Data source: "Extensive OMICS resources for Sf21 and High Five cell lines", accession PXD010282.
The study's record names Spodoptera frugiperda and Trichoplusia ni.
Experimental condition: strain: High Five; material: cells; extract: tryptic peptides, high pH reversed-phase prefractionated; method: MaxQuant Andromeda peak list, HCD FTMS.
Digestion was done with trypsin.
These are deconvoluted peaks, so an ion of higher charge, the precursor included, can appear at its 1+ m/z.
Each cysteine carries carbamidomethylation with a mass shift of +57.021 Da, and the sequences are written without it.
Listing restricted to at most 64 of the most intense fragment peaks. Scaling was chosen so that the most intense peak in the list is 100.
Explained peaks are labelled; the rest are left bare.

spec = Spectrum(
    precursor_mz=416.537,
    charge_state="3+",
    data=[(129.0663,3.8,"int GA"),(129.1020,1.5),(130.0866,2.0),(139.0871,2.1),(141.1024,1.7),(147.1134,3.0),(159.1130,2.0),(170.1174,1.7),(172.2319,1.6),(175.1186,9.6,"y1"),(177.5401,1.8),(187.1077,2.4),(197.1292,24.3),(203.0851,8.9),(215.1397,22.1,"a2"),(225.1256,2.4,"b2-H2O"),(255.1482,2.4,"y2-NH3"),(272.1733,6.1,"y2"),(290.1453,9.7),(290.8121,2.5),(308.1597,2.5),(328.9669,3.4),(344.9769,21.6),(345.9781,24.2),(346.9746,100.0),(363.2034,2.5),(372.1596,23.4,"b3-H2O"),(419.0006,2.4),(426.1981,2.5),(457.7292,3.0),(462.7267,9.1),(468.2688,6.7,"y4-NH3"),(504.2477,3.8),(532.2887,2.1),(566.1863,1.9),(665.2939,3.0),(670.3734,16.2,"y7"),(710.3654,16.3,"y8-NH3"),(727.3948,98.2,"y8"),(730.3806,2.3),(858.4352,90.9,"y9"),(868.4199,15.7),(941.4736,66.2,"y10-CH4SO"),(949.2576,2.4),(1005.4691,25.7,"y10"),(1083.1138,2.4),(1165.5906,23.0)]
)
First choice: EIM[+15.9949]MGGGAGRPR [confident, 99%]
Backbone bonds with an ion: 6 of 11
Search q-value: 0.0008
Order taken from the database: E1-I2, G6-R10